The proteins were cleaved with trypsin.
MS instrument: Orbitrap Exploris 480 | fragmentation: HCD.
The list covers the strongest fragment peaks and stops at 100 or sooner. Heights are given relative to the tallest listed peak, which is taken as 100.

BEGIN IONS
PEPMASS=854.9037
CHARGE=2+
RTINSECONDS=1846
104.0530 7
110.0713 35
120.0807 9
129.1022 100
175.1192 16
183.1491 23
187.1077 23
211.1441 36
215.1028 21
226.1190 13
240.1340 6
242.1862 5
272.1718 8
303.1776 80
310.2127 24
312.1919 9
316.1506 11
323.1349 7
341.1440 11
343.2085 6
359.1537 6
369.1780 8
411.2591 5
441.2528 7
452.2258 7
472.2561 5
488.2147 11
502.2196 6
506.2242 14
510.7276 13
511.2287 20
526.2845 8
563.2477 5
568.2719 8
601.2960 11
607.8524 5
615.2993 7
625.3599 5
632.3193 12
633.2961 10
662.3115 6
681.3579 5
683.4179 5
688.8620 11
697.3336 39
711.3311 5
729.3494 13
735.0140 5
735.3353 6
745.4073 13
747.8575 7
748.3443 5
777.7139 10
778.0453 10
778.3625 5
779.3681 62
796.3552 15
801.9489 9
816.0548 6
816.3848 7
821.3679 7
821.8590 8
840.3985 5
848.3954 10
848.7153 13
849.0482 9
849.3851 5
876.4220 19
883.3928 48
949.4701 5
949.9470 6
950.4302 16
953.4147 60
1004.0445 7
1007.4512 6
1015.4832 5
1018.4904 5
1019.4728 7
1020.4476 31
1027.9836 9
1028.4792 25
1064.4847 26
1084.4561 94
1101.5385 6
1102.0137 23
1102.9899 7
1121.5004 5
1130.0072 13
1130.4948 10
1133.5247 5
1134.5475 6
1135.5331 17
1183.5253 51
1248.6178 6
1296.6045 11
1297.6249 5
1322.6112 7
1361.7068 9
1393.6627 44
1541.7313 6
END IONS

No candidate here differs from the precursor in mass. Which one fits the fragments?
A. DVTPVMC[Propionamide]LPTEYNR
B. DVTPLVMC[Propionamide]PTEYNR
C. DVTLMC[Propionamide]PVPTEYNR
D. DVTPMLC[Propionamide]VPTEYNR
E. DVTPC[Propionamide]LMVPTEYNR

DVTPLVMC[Propionamide]PTEYNR (B). Matches (b and y ions) = 9 for A, 14 for B, 8 for C, 9 for D and 9 for E.

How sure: 0.90
Identified fragments:
- y1, 175.1192
- y3, 452.2258
- y6, 779.3681
- y7, 953.4147
- y8, 1084.4561
- y9, 1183.5253
- y10, 1296.6045
- y11, 1393.6627
- y11++, 697.3336
- y12++, 747.8575
- b2, 215.1028
- b3, 316.1506
- b5, 526.2845
- b6, 625.3599
- a2, 187.1077
- internal PLV, 310.2127
- internal TPL, 312.1919
- internal VTPL, 411.2591
- internal PLVM, 441.2528
- internal VMC[Propionamide]P, 502.2196
- internal PLVMC[Propionamide], 615.2993
- imm M, 104.0530